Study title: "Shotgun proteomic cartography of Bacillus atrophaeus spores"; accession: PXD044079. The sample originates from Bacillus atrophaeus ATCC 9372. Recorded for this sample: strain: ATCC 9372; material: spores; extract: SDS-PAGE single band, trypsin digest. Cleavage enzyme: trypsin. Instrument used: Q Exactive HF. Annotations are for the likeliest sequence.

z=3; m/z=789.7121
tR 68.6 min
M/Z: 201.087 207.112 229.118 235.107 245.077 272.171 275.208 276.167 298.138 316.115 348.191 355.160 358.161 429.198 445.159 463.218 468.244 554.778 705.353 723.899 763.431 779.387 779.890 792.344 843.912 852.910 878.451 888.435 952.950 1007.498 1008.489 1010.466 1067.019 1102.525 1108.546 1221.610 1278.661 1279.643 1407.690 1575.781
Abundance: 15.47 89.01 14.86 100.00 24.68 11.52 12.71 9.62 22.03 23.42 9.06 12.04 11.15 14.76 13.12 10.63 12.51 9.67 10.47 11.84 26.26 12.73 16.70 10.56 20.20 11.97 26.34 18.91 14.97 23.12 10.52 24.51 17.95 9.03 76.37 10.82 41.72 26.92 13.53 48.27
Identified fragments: 275.208 -> y(2) +KK, 763.431 -> y(7), 878.451 -> y(8) +D, 1007.498 -> y(9) +E, 1108.546 -> y(10) +T, 554.778 -> y(10)^2, 1278.661 -> y(12) +GI, 1407.690 -> y(13) +E, 1575.781 -> y(15) +PA, 852.910 -> y(16)^2 +E, 888.435 -> y(17)^2 +A, 952.950 -> y(18)^2 +E, 1010.466 -> y(19)^2 +D, 1067.019 -> y(20)^2 +L, 1102.525 -> y(21)^2 +A, 235.107 -> b(2) +YA, 348.191 -> b(3) +L, 463.218 -> b(4) +D, 792.344 -> b(7) +EAE, 779.387 -> y(15)-H2O^2, 779.890 -> y(15)-NH3^2, 843.912 -> y(16)-H2O^2, 207.112 -> a(2), 201.087 -> int EA, 229.118 -> int LD, 245.077 -> int DE, 298.138 -> int AEP, 316.115 -> int DEA, 355.160 -> int PAEG, 358.161 -> int LDE, 429.198 -> int ALDE, 445.159 -> int DEAE, 468.244 -> int PAEGI
Potential peptides:
#1 YALDEAEPAEGITEDSSNTVKK [secure]
Modifications: none | Elemental formula: C100H159N25O41 | Calculated monoisotopic mass: 2366.1125 Da | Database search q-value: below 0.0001 | From protein: Phosphate-binding protein (BATR1942_10810, A0ABM5LZ73) | Organism: Bacillus atrophaeus | Measured neutral mass: 2366.114 Da | Stretches of unproven order: P8-A9, G11-I12, S16-V20